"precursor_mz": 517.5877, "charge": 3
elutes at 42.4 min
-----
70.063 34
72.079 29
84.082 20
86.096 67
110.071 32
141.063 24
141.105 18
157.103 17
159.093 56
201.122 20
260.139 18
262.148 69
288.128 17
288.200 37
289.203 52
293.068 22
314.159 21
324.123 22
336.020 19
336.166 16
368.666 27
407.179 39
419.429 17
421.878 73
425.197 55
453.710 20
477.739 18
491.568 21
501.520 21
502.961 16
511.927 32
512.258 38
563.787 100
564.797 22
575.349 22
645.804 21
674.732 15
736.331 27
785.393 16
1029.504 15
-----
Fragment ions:
mz,ion
563.787,y10²⁺
421.878,y11³⁺
262.148,y2
86.096,immonium L/I
159.093,immonium W
425.197,b3
407.179,b3-H2O
70.063,immonium P
110.071,immonium H
314.159,y5²⁺
453.710,b8-H2O²⁺
260.139,a2
785.393,y7
336.166,THP internal
1029.504,y9
Rank 1: WTHPPFSAHLDSR
Confidence: 90%
Other possibilities: none
PTMs: none | Chemical formula: C71H99N21O19 | Precursor mass error: -0.9 ppm | Explained intensity: 51% | Backbone bonds with an ion: 6 of 12 | Stretches of unproven order: W1-T2, P5-F6, S7-A8, H9-D11, S12-R13

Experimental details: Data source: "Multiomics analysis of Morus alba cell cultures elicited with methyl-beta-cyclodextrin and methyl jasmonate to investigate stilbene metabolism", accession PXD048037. Organism(s): Morus alba. Sample conditions: material: suspension culture cells; extract: total protein, phenol extraction, tryptic digest. The protease used was trypsin. Fragment spectra were generated by CID and measured on 6550 iFunnel Q-TOF LC/MS.